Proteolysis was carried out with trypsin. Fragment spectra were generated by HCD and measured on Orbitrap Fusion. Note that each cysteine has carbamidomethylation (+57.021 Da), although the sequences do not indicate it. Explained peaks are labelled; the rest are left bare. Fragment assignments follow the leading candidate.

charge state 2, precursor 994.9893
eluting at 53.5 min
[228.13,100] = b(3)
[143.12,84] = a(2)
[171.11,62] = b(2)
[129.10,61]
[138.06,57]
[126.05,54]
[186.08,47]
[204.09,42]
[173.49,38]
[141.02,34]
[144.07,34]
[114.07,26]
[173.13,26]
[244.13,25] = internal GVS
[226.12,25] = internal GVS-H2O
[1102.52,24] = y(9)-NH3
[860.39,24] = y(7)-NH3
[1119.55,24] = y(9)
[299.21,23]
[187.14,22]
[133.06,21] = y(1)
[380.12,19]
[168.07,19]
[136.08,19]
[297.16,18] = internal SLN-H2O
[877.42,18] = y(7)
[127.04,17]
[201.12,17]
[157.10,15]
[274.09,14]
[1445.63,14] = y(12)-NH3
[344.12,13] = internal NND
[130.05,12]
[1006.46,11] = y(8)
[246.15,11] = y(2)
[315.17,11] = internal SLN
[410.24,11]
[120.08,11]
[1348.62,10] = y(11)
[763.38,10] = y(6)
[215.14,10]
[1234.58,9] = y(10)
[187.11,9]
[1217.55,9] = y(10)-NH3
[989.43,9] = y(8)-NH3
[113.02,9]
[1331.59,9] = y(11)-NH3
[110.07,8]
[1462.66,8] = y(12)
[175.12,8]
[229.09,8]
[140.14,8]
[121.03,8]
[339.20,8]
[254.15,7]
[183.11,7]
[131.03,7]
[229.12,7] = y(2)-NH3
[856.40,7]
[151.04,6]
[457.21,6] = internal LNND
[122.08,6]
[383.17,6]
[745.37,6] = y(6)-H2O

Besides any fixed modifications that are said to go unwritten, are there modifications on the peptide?
No, none.

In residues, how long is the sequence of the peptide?
18 residues long.

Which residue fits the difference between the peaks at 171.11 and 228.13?
The residue matching the gap of 57.02 is glycine (G), residue mass 57.02.

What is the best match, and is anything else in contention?
1. AVGVSLNNDLENREMTLN - 0.98